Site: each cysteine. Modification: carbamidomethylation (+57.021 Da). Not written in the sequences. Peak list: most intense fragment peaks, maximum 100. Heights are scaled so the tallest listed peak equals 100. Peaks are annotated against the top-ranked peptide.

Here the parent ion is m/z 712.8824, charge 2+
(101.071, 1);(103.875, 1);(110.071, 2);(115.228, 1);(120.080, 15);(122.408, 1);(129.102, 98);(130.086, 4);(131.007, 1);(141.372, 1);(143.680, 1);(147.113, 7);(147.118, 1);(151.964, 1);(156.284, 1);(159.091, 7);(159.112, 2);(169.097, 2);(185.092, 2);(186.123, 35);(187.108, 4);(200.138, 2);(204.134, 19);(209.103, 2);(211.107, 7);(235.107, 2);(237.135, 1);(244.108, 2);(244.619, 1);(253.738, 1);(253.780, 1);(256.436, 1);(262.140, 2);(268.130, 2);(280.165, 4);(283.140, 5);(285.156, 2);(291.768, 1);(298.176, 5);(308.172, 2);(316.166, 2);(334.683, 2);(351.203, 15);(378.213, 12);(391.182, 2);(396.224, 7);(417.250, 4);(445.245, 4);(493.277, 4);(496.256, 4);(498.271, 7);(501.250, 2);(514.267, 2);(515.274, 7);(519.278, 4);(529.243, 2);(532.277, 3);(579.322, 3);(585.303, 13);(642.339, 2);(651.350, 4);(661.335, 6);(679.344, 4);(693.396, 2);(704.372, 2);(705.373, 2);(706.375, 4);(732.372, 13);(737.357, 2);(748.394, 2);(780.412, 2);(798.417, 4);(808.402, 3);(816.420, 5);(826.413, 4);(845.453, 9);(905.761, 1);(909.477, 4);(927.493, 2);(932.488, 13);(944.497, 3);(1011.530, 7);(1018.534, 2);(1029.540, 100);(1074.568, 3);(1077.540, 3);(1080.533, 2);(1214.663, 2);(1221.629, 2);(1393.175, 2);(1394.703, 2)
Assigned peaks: 147.11 is y1, 204.13 is y2, 351.20 is y3, 498.27 is y4, 585.30 is y5, 732.37 is y6, 845.45 is y7, 932.49 is y8, 1029.54 is y9, 515.27 is y9^2, 579.32 is y10^2, 1214.66 is y11, 211.11 is b2, 268.13 is b3, 396.22 is b4, 493.28 is b5, 693.40 is b7, 927.49 is b9, 1074.57 is b10, 1221.63 is b11, 129.10 is y1-H2O, 130.09 is y1-NH3, 186.12 is y2-H2O, 187.11 is y2-NH3, 1011.53 is y9-H2O, 378.21 is b4-H2O, 909.48 is b9-H2O, 704.37 is precursor-NH3^2, 185.09 is internal PS, 235.11 is internal FS, 280.17 is internal PSL-H2O, 283.14 is internal N(-nh3)GK, 298.18 is internal PSL, 445.25 is internal PSLF, 529.24 is internal FSFF, 532.28 is internal PSLFS, 679.34 is internal PSLFSF, 120.08 is immonium F
Possible sequences: {"IN(-nh3)GKPSLFSFFGK": "75%"}
Measured neutral mass: 1423.750 Da

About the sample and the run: The sample was obtained from Prevotella intermedia ATCC 25611 = DSM 20706. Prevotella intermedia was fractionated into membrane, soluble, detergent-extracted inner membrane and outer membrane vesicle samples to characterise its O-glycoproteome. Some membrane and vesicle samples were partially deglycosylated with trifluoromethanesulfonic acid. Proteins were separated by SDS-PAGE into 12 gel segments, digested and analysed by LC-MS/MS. Sample details: strain: ATCC 25611. Digestion of the proteins employed trypsin. Analysis was carried out on Orbitrap Fusion Lumos.